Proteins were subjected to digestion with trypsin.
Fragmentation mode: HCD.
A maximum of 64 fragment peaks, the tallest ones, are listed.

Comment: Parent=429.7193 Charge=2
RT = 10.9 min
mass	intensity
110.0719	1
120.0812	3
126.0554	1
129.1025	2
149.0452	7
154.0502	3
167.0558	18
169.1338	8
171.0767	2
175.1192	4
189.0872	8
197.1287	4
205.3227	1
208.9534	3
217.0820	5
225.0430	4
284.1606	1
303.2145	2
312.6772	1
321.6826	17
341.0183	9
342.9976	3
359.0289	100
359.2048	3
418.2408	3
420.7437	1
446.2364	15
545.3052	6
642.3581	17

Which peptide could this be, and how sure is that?
SEPVSPSR
Est. probability: 99%

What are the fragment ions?
y1 175.12
a2 189.09
b2 217.08
internal-PVS 284.16
y6-H2O++ 312.68
y6++ 321.68
y3 359.20
y4 446.24
y5 545.31
y6 642.36

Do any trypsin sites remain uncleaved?
Zero missed sites.

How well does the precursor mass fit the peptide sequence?
By calculation the m/z is 429.7194, which means an error of -0.3 ppm.

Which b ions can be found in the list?
b2.

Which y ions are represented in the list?
y1, y3, y4, y5 and y6.